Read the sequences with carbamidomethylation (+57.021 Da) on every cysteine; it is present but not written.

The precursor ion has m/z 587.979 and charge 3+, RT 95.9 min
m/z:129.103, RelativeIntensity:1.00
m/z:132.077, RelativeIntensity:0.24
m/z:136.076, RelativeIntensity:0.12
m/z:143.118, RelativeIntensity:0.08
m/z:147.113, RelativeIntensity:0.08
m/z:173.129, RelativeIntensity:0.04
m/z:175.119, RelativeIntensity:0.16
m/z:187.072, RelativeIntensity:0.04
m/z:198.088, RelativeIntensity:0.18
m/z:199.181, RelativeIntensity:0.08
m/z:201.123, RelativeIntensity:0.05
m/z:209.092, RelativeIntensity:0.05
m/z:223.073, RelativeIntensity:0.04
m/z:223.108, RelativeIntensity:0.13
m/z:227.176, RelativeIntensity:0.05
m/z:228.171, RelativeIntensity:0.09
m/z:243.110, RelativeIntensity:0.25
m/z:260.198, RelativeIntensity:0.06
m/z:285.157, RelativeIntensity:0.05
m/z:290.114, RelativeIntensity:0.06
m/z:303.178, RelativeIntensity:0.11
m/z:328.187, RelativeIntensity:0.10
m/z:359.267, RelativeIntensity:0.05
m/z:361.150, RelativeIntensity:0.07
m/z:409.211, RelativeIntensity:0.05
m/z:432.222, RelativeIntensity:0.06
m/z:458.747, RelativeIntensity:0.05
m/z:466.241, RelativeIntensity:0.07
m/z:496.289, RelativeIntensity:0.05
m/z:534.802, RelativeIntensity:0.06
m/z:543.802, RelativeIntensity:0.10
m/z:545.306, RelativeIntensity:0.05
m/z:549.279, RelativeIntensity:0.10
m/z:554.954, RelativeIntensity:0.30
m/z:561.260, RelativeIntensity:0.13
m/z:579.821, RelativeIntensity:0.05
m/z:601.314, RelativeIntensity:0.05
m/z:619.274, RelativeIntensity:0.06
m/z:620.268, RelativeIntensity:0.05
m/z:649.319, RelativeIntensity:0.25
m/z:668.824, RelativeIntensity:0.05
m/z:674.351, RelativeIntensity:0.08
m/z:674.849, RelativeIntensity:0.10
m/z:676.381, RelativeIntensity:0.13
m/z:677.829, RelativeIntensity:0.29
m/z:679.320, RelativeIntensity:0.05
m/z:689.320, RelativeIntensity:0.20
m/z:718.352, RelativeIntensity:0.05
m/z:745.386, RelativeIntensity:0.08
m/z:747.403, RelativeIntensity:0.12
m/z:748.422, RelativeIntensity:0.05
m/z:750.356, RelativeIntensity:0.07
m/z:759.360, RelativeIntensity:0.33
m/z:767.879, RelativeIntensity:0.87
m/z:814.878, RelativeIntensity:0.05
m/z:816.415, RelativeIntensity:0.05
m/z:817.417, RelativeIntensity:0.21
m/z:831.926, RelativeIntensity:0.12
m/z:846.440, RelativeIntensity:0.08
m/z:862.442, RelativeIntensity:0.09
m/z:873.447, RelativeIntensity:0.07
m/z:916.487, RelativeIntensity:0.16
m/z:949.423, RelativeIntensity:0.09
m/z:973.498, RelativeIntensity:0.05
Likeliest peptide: VKGEFDAVVKQEEQR [99%]
Fragment ions: y1 at 175.119, b2 at 228.171, y2 at 303.178, y6^2+ at 409.211, y3 at 432.222, y7^2+ at 458.747, y9^2+ at 543.802, y14^3+ at 554.954, y4 at 561.260, y10^2+ at 601.314, y11^2+ at 674.849, y5 at 689.320, y13-NH3^2+ at 759.360, y13^2+ at 767.879, y6 at 817.417, y14^2+ at 831.926, b8 at 846.440, y7 at 916.487

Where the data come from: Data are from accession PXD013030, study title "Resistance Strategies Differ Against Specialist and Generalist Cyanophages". Protease: trypsin. Peptides were fragmented with HCD and the spectra were recorded on Q Exactive.